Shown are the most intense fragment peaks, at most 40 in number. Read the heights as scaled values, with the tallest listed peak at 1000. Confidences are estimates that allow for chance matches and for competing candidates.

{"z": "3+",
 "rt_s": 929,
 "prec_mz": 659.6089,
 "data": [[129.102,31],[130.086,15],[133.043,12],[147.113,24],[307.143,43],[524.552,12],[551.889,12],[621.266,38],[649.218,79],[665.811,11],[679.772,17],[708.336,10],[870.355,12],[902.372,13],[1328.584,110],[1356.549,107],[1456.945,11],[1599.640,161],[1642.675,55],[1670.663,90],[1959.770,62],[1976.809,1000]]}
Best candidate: RC(+57.02)GC(+57.02)DLGERHDENAC(+57.02)K 90%
Modifications: carbamidomethylation on C2, carbamidomethylation on C4 and carbamidomethylation on C15
Molecular formula: C74H121N29O29S3
Theoretical neutral mass: 1975.8047 Da
Precursor mass error: +0.1 ppm
Intensity explained: 86%
Bond coverage: 5 of 15
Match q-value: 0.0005
Protein match: Glideosome-associated protein 45 (GAP45, Q8I5I8)
Residues: 175-190
Residues whose order the peaks leave open: R1-D5, L6-D11, E12-N13
Peak labels: {"129.102": "y1-H2O", "130.086": "y1-NH3", "133.043": "immonium C(cam)", "147.113": "y1", "307.143": "y2", "621.266": "y5", "649.218": "b5", "1356.549": "b11", "1599.640": "b13", "1642.675": "y14-H2O", "1670.663": "b14", "1976.809": "precursor"}

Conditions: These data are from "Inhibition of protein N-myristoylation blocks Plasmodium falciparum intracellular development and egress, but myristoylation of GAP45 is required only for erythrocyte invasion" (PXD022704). Organism of origin: Plasmodium falciparum 3D7. Sample conditions: strain: 3D7; material: schizont-stage parasites (saponin-lysed infected erythrocytes); treatment: vehicle (DMSO); time: 11 hours labelling, 34 to 45 hours post-invasion; medium: RPMI 1640 with Albumax II; extract: YnMyr-labelled proteins, neutravidin enriched. Proteolysis: trypsin. The measurements were made on Q Exactive.